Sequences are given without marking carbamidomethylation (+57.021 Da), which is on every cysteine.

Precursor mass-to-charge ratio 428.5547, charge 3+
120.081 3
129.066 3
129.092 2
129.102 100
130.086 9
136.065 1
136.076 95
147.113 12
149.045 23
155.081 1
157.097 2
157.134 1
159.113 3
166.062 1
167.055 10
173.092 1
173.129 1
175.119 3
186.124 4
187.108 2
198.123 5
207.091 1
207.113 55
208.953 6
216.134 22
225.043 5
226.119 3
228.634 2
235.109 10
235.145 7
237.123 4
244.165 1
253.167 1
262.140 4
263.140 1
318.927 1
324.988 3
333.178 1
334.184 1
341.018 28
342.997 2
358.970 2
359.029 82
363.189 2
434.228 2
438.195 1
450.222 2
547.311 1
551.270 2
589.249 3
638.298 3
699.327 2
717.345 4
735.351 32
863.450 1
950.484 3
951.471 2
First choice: AYVSKPSTSTDK
Chance of being right: 99%
Other contenders: none
Chemical formula: C55H90N14O21
Mass error: +1.4 ppm
Bonds covered: 10 of 11
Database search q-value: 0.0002
Source protein: Carboxymethylenebutenolidase homolog (CMBL, A0A8V0X6C8)
Location: 32-43
Taxon: Gallus gallus
Neutral mass: 1282.642 Da
Order not shown by the fragments: A1-Y2
Peak assignments:
129.10: y1-H2O+
136.08: imm. Y
207.11: a2+
735.35: y7+
216.13: int SK
147.11: y1+
235.11: b2+
130.09: y1-NH3+
235.15: int YV-CO
198.12: int SK-H2O
262.14: y2+
717.35: y7-H2O+
589.25: int PSTSTD
638.30: y6+
159.11: int VS-CO
950.48: y9+
187.11: int VS
551.27: y5+
363.19: y3+
450.22: y4+
863.45: y8+
263.14: int YV
173.09: y3-H2O++

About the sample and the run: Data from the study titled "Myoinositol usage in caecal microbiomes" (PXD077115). The sample is from Gallus gallus. Culture cell pellets washed in PBS, lysed in SDS buffer, SDS-PAGE with in-gel trypsin digestion, C18 stage-tip cleanup; label-free LC-MS/MS on Orbitrap; protein-SIP analysis with Sipros4. Enzyme: trypsin. Note that the data were acquired on Q Exactive HF with HCD fragmentation.